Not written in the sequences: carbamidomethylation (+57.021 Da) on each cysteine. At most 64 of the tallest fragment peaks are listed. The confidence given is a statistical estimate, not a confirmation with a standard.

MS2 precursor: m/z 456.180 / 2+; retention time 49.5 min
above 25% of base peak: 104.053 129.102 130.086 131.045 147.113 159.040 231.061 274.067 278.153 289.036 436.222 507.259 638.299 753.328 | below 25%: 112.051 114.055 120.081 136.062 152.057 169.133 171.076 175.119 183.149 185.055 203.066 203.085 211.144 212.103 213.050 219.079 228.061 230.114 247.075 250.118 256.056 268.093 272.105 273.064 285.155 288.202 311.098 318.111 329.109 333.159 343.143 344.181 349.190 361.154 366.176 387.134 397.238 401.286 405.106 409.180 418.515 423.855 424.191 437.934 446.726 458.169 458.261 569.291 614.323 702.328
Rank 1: [Carbamyl]-DDMASAMK (high)
PTMs: carbamylation on the N-terminus | Elemental formula: C34H58N10O15S2 | Theoretical neutral mass: 910.3525 Da | Bond coverage: 7 of 7 | Protein's organism: Homo sapiens | Observed mass: 910.345 Da
Fragment ions:
* 104.053 = Imm-M
* 129.102 = y1-H2O
* 130.086 = y1-NH3
* 131.045 = a1
* 147.113 = y1
* 159.040 = b1
* 203.085 = internal-MA
* 212.103 = internal-ASA-H2O
* 219.079 = internal-DM-CO
* 230.114 = internal-ASA
* 247.075 = internal-DM
* 256.056 = b2-H2O
* 274.067 = b2
* 278.153 = y2
* 318.111 = internal-DMA
* 349.190 = y3
* 361.154 = internal-MASA
* 405.106 = b3
* 436.222 = y4
* 507.259 = y5
* 638.299 = y6
* 753.328 = y7

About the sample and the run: Species: Homo sapiens. Sample details: method: Q Exactive. The method of fragmentation was HCD.